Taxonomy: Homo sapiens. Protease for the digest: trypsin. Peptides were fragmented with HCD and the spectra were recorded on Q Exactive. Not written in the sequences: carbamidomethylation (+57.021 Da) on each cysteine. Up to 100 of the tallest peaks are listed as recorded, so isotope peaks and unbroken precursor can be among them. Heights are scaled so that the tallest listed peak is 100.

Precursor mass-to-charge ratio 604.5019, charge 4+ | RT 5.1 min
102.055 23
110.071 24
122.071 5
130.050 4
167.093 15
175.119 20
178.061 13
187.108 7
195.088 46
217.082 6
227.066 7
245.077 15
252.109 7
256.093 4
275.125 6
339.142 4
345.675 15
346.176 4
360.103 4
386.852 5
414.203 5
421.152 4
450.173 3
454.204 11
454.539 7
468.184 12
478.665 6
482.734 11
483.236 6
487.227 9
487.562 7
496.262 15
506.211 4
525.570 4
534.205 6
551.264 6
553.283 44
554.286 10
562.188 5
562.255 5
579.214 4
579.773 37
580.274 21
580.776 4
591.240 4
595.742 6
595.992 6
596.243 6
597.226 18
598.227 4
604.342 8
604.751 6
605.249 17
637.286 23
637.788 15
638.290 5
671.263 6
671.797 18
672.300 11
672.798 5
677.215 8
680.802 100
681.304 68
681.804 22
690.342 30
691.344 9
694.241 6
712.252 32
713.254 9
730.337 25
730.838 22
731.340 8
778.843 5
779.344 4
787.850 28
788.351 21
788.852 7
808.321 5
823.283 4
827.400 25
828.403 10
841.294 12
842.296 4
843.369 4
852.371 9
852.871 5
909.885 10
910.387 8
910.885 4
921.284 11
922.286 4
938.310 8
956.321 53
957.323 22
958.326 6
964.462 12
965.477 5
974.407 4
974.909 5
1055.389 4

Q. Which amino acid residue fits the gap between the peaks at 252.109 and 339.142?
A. gap=87.033; residue=serine (S); residue mass=87.032

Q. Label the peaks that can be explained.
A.
- 175.119: y1
- 496.262: y4
- 553.283: y5
- 690.342: y6
- 345.675: y6++
- 827.400: y7
- 414.203: y7++
- 964.462: y8
- 482.734: y8++
- 551.264: y9++
- 579.773: y10++
- 386.852: y10+++
- 637.286: y11++
- 680.802: y12++
- 454.204: y12+++
- 730.337: y13++
- 487.227: y13+++
- 787.850: y14++
- 525.570: y14+++
- 852.371: y15++
- 909.885: y16++
- 974.407: y17++
- 195.088: b2
- 252.109: b3
- 339.142: b4
- 468.184: b5
- 597.226: b6
- 712.252: b7
- 841.294: b8
- 421.152: b8++
- 956.321: b9
- 478.665: b9++
- 1055.389: b10
- 671.797: y12-H2O++
- 778.843: y14-H2O++
- 843.369: y15-H2O++
- 450.173: b5-H2O
- 579.214: b6-H2O
- 694.241: b7-H2O
- 823.283: b8-H2O
- 938.310: b9-H2O
- 167.093: a2
- 187.108: int. VS
- 217.082: int. SE
- 227.066: int. ED-H2O
- 245.077: int. ED
- 275.125: int. HH
- 360.103: int. DED
- 102.055: Imm-E
- 110.071: Imm-H
- 346.176: y6++ 13C
- 454.539: y12+++ 13C
- 483.236: y8++ 13C
- 487.562: y13+++ 13C
- 554.286: y5 13C
- 580.274: y10++ 13C
- 580.776: y10++ 13C2
- 598.227: b6 13C
- 637.788: y11++ 13C
- 638.290: y11++ 13C2
- 672.300: y12-H2O++ 13C
- 672.798: y12-H2O++ 13C2
- 681.304: y12++ 13C
- 681.804: y12++ 13C2
- 691.344: y6 13C
- 713.254: b7 13C
- 730.838: y13++ 13C
- 731.340: y13++ 13C2
- 779.344: y14-H2O++ 13C
- 788.351: y14++ 13C
- 788.852: y14++ 13C2
- 828.403: y7 13C
- 842.296: b8 13C
- 852.871: y15++ 13C
- 910.387: y16++ 13C
- 910.885: y16++ 13C2
- 957.323: b9 13C
- 958.326: b9 13C2
- 974.909: y17++ 13C

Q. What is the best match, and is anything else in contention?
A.
- GHGSEEDEDVSDGHHHHGPSHR: 99%

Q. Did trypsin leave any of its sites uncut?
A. Missed cleavages: none.

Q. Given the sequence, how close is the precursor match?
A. The calculated value is m/z 604.5015, and the resulting error is +0.7 ppm.

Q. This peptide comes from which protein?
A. Sarcoplasmic reticulum histidine-rich calcium-binding protein (HRC, P23327), residues 218 to 239.

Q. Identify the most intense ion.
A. m/z 680.802 corresponds to y12++, i.e. the last 12 residues (SDGHHHHGPSHR), charge 2+.